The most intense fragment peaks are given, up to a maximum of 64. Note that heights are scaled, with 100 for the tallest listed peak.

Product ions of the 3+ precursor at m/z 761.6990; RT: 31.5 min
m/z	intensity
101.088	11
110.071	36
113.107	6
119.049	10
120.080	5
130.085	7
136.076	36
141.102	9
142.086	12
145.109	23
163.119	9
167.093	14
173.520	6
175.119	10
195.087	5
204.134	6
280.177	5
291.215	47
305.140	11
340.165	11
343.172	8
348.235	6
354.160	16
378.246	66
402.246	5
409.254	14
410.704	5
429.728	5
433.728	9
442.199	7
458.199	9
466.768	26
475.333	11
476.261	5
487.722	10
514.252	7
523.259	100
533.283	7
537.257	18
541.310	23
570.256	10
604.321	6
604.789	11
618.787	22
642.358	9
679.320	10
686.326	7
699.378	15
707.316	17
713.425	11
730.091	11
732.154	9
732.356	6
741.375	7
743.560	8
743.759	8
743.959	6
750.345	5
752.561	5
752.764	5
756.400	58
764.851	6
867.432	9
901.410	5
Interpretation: (+144.10)-C(+57.02)HAGHLN(-17.03)GVYYQGGTYSK(+144.10) [75%]; alternatively other [25%]
Marked peaks: 291.215: y1 | 378.246: y2 | 541.310: y3 | 642.358: y4 | 699.378: y5 | 756.400: y6 | 732.356: y12²⁺ | 305.140: b1 | 442.199: b2 | 570.256: b4 | 707.316: b5 | 354.160: b5²⁺ | 410.704: b6²⁺ | 487.722: b8²⁺ | 537.257: b9²⁺ | 618.787: b10²⁺ | 867.432: y7-NH3 | 433.728: y7-H2O²⁺ | 679.320: a5 | 167.093: internal GH-CO | 195.087: internal GH | 110.071: H immonium | 136.076: Y immonium | 145.109: intact tag

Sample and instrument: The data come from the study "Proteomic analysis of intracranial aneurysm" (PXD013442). Biological source: Homo sapiens. Sample conditions: material: brain vessel tissue; groups in itraq mix: control and three intracranial aneurysm subgroups (pooled). The digest was prepared with trypsin. Measured on LTQ Orbitrap (HCD).